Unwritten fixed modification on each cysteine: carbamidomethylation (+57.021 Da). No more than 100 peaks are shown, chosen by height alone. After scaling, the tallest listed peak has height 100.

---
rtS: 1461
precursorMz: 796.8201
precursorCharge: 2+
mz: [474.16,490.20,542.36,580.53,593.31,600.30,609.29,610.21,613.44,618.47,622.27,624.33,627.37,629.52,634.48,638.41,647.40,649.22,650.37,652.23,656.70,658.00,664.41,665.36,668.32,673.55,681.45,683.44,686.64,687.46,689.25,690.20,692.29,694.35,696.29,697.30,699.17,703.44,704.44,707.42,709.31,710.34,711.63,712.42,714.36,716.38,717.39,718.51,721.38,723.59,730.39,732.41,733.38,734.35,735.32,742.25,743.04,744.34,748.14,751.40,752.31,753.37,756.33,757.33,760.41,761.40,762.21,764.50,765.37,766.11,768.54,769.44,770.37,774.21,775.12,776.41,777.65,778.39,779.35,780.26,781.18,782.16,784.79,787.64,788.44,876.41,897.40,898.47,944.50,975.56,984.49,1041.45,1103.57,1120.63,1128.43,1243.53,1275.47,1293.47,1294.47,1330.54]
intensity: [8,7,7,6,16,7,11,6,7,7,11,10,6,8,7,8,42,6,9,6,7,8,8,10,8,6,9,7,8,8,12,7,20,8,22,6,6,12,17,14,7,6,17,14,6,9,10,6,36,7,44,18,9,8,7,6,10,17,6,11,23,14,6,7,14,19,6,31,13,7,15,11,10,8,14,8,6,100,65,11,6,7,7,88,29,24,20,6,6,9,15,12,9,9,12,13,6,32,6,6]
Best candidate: GLEPEHSFSGSDSED - secure
Modified residues: none
Chemical formula: C65H93N17O30
Monoisotopic mass: 1591.6274 Da
Precursor error: -1.1 ppm
Explained intensity: 29%
Measured neutral mass: 1591.626 Da
Order taken from the database: L2-E3, P4-F8
Annotated peaks:
mz,ion
609.29,y6+
696.29,y7+ +S
1293.47,y12+
647.40,y12++
768.54,y14++ +LE
897.40,b8+
984.49,b9+ +S
1041.45,b10+ +G
1128.43,b11+ +S
1243.53,b12+ +D
1330.54,b13+ +S
730.39,b14++ +E
1275.47,y12-H2O+
732.41,b7-H2O+
787.64,precursor-H2O++
610.21,y6+ isotope
697.30,y7+ isotope
733.38,b7-H2O+ isotope
898.47,b8+ isotope
1294.47,y12+ isotope

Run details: Recorded for this sample: run type: standard; material: synthetic tryptic peptide pool. Instrument: Orbitrap Fusion ETD; fragmentation: CID. Fragments were measured at unit resolution, so match them within 0.5 m/z. The sample consists of synthetic peptides.